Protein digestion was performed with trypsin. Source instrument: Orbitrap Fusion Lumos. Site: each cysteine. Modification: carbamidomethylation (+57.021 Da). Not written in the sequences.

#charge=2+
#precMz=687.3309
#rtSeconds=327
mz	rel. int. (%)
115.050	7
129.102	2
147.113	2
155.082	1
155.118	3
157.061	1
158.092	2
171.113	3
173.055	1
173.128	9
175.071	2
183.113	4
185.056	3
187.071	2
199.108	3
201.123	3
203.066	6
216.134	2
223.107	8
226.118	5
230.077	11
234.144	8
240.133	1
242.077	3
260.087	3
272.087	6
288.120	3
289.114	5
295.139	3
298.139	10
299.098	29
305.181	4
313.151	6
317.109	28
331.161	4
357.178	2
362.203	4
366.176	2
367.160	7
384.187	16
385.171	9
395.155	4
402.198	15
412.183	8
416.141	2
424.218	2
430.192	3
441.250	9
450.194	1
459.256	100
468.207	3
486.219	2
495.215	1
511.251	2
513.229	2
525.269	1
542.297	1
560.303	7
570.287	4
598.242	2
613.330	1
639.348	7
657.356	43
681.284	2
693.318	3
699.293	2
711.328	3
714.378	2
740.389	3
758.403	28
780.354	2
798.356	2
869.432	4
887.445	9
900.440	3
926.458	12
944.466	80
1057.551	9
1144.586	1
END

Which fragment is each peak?
147.113: y(1)
234.144: y(2)
305.181: y(3)
362.203: y(4)
459.256: y(5)
560.303: y(6)
657.356: y(7)
758.403: y(8)
887.445: y(9)
944.466: y(10)
1057.551: y(11)
1144.586: y(12)
115.050: b(2)
230.077: b(3)
317.109: b(4)
430.192: b(5)
129.102: y(1)-H2O
216.134: y(2)-H2O
441.250: y(5)-H2O
542.297: y(6)-H2O
639.348: y(7)-H2O
740.389: y(8)-H2O
869.432: y(9)-H2O
926.458: y(10)-H2O
299.098: b(4)-H2O
412.183: b(5)-H2O
598.242: b(7)-H2O
699.293: b(8)-H2O
289.114: a(4)
402.198: a(5)
155.082: int PG
171.113: int IG
173.055: int GD
173.128: int SI-CO
175.071: int DS-CO
183.113: int SI-H2O
185.056: int DS-H2O
187.071: int GE
199.108: int TP
201.123: int SI
203.066: int DS
226.118: int PGA
242.077: int GDS-H2O
260.087: int GDS
288.120: int GET
313.151: int PGAS
385.171: int GETP
424.218: int PTPGA
511.251: int PTPGAS

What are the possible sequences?
* GGDSIGETPTPGASK (confidence 0.99)